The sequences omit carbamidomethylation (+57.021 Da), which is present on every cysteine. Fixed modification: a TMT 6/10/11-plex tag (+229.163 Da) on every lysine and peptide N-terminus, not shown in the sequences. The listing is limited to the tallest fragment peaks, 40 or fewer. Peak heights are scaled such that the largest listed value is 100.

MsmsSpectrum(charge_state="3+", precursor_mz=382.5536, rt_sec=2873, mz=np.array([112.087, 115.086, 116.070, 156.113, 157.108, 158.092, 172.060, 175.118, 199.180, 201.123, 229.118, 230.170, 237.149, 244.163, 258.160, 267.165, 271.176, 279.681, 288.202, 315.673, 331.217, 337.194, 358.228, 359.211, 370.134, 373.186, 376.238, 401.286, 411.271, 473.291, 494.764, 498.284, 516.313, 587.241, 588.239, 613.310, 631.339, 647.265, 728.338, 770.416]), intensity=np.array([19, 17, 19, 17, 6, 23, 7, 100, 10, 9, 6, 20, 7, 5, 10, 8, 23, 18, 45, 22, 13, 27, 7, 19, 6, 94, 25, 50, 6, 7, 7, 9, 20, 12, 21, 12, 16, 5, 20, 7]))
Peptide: ERDDILR (99%)
Modified residues: only the fixed ones; Formula: C45[13C]4H85N14[15N]O16; Calculated mass: 1144.6403 Da; Intensity explained: 70%; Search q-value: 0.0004; Protein match: Vinculin (VCL, P18206); Protein's organism: Homo sapiens
Explained peaks: immonium R-17 112.09 | y1-18 157.11 | y1-17 158.09 | y1 175.12 | internal DI-28 201.12 | internal DI 229.12 | tag ion 230.17 | b2^2 258.16 | y2-17 271.18 | y2 288.20 | b3^2 315.67 | a1 331.22 | b1 359.21 | b4^2 373.19 | y3 401.29 | b2-17 498.28 | y4 516.31 | b3-17 613.31 | y5 631.34 | b4-17 728.34 | y6-17 770.42

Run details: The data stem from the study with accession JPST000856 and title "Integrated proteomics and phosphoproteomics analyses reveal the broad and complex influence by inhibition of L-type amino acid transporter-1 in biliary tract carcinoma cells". Organism: Homo sapiens. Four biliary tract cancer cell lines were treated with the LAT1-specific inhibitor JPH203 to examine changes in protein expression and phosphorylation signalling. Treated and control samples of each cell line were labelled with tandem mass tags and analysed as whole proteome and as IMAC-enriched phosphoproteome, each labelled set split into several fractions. Sample conditions: strain: KKU-100; material: biliary tract cancer cells; extract: whole proteome. Proteolytic enzyme: trypsin. Run on Q Exactive.